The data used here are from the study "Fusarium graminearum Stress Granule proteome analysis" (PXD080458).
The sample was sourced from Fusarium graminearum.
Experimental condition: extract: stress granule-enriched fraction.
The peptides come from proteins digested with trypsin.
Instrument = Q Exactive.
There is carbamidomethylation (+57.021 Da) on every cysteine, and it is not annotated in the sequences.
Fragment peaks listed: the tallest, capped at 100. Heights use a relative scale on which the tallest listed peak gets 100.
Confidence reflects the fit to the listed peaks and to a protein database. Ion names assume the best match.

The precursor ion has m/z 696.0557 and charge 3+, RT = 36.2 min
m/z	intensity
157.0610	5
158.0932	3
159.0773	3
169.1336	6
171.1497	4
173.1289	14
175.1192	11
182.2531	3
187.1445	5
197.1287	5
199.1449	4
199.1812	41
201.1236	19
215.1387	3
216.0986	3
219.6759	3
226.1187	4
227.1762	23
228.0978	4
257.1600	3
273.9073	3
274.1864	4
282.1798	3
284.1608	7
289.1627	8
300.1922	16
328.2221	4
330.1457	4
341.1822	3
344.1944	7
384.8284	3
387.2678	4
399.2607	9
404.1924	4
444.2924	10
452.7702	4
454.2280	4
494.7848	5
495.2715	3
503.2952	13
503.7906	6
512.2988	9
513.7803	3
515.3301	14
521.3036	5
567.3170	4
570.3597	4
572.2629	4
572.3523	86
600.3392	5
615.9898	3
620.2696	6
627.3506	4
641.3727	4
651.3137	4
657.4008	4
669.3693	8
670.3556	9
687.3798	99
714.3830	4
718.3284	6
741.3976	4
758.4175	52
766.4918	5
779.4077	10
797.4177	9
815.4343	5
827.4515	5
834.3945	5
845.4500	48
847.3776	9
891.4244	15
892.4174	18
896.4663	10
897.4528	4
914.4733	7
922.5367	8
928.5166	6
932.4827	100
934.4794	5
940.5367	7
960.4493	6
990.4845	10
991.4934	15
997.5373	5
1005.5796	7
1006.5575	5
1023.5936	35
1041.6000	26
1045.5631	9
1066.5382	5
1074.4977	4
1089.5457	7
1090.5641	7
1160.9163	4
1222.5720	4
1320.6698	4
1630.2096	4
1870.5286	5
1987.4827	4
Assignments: y1-NH3 = 158.09, int SA = 159.08, int PV-CO = 169.13, int IS-CO = 173.13, y1 = 175.12, int LT-CO = 187.14, int PV = 197.13, a2 = 199.18, int IS = 201.12, int LT = 215.14, int TN = 216.10, b2 = 227.18, y2-NH3 = 257.16, y2 = 274.19, int PVS = 284.16, b3 = 328.22, y7²⁺ = 344.19, y3 = 387.27, y4 = 444.29, b10-H2O²⁺ = 512.30, y5 = 515.33, b10²⁺ = 521.30, b5 = 570.36, y6 = 572.35, y7-NH3 = 670.36, y7 = 687.38, y8-NH3 = 741.40, y8 = 758.42, b7 = 766.49, y9-H2O = 827.45, y9 = 845.45, y10-H2O = 914.47, b9-H2O = 922.54, y10 = 932.48, b9 = 940.54, b10-H2O = 1023.59, b10 = 1041.60, y11 = 1045.56, y14 = 1320.67
Best candidate: LLTNKPVSSTISSAN[Deamidated]GAGIVR
Match confidence: 99%
Formula: C89H156N26O31
Intensity explained: 66%
Backbone bonds with an ion: 16 of 20
Observed mass: 2085.145 Da
Order not fixed by the main ion series: N4-K5, P6-V7